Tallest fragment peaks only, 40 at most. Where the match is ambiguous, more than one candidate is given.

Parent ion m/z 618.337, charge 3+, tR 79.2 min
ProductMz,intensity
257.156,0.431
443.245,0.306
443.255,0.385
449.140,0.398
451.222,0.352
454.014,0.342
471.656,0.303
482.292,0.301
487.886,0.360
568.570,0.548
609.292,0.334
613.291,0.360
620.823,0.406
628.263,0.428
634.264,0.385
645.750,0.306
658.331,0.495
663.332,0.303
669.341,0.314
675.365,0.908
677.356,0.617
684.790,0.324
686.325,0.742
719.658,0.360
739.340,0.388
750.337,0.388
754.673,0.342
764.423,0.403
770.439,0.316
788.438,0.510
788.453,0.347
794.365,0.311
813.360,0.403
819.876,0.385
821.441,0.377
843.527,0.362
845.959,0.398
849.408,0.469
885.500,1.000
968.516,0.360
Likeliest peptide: SIHALEIGFPINC[Carbamidomethyl]ILR (prob. 90%)
Theoretical neutral mass: 1852.0029 Da
Protein: Centrosomal protein of 120 kDa (CEP120, Q8N960)
Location: 462-477
Order not shown by the fragments: S1-I7, N12-R16
Ions assigned: 885.500 y7 | 675.365 y5 | 788.438 y6 | 658.331 y5-NH3 | 764.423 b7 | 443.255 y7^2 | 821.441 b8 | 968.516 b9

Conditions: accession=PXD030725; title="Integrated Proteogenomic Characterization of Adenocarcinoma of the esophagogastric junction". The specimen is from Homo sapiens. Conditions of this sample: material: esophagogastric junction tissue. The protein sample was treated with trypsin for digestion. Recorded on autoflex.